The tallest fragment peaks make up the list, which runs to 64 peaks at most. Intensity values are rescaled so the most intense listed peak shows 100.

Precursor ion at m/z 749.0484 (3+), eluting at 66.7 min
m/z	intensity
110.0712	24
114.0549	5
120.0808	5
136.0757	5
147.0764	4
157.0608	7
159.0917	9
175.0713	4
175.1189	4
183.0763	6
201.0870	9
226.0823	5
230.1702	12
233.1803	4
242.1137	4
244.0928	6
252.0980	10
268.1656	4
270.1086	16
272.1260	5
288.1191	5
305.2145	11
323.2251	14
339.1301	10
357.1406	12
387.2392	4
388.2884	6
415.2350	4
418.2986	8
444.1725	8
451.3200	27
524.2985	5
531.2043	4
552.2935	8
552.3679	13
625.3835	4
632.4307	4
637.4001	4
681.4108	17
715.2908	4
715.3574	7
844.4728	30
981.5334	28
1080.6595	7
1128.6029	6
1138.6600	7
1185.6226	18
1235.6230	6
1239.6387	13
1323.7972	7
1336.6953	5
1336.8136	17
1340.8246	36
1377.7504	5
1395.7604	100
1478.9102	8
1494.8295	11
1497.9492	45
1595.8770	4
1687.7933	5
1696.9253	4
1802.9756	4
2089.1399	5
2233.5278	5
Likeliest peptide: [Acetyl]-ASSSSSTTVPLGFHYETK[TMTpro] (confidence 99%)
PTMs: acetylation on the N-terminus and a TMTpro tag on K18 | Theoretical neutral mass: 2244.1235 Da | Mass error: -0.0 ppm | Explained intensity: 59% | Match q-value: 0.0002
Labelled peaks:
Imm-H: 110.07
b1: 114.05
Imm-F: 120.08
Imm-Y: 136.08
SS-CO internal: 147.08
SS-H2O internal: 157.06
SS internal: 175.07
b2-H2O: 183.08
b2: 201.09
PLG internal: 268.17
b3-H2O: 270.11
b3: 288.12
tag ion: 305.21
b4-H2O: 357.14
PLGF internal: 415.24
b5-H2O: 444.17
y1: 451.32
b6-H2O: 531.20
PLGFH internal: 552.29
y2: 552.37
y3: 681.41
PLGFHY internal: 715.36
y4: 844.47
y5: 981.53
y6: 1128.60
y7: 1185.62
y9-H2O: 1377.75
y9: 1395.76
y10: 1494.83
y11: 1595.88
y12: 1696.93

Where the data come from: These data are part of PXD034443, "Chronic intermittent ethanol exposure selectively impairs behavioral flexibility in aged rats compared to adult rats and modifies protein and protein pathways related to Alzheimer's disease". The sample is from Rattus norvegicus. Sample conditions: material: hippocampus; time: young adult (8 weeks old at start); tmt mix: ethanol gavage and water gavage rats; fraction: 22. Proteins were proteolysed with trypsin. Acquisition instrument: Q Exactive HF.